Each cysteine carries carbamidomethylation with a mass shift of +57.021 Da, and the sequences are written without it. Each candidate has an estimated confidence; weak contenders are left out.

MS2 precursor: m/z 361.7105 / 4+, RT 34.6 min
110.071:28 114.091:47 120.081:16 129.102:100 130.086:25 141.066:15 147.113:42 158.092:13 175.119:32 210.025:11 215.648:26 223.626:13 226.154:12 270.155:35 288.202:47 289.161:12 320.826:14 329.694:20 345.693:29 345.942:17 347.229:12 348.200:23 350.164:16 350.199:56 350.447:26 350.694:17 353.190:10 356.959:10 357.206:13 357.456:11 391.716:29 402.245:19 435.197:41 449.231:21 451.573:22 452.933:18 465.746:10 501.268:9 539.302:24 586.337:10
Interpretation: SGKKLEDNPKSLK (90%)
Formula: C62H110N18O21
Theoretical neutral mass: 1442.8093 Da
Explained intensity: 25%
Neutral mass: 1442.813 Da
Order taken from the database: G2-K3, K4-L5, E6-K10, S11-L12
Matched peaks:
- 129.102: y1-H2O+
- 130.086: y1-NH3+
- 147.113: y1+
- 347.229: y3+
- 357.206: precursor-H2O++++
- 357.456: precursor-NH3++++
- 452.933: y12+++
- 465.746: y8++
- 586.337: y10++

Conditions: Species in the dataset: Homo sapiens and Mus musculus. Protein digestion was performed with trypsin. Note that the instrument was Q Exactive.